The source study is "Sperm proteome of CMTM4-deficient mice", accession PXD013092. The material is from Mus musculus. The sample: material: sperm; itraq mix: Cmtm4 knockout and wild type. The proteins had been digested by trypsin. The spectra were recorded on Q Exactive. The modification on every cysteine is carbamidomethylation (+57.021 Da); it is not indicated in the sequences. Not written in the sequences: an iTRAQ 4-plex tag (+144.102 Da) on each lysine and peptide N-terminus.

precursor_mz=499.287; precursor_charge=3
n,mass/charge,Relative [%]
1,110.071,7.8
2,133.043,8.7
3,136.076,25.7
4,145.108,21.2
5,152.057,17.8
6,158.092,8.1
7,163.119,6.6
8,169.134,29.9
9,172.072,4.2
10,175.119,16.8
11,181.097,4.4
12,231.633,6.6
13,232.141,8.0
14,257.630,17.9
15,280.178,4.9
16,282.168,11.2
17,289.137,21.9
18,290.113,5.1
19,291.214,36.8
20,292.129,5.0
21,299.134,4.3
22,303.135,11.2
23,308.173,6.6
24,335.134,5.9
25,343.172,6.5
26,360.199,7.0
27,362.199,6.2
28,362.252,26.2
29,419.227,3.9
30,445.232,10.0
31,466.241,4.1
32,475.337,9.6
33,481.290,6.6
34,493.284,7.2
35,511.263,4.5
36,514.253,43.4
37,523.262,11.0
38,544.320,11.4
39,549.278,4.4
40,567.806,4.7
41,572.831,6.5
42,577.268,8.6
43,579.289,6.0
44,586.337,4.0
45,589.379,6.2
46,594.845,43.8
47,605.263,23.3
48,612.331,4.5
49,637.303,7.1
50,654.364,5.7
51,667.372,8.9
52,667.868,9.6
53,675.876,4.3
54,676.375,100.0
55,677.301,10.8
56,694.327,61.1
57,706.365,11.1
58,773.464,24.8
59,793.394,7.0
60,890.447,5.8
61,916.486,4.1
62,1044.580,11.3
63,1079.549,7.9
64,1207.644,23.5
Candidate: YTGTRPSNLAK
Confidence in the match: very strong
Theoretical neutral mass: 1494.8398 Da
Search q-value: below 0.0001
Neutral mass: 1494.839 Da
Peak identities: y1 +K 291.214, y2 +A 362.252, y3 +L 475.337, y4 +N 589.379, y6 +PS 773.464, y9++ +GTR 544.320, y10++ +T 594.845, b1 +Y 308.173, b3 +TG 466.241, b5++ +TR 362.199, b8++ +PSN 511.263, b9++ +L 567.806, y10-NH3++ 586.337, b4-H2O 549.278, b5-NH3 706.365, b7-NH3 890.447, b7-H2O++ 445.232, a1 280.178, precursor-H2O+++ 493.284, PSN internal 299.134, immonium Y 136.076, cleaved tag 145.108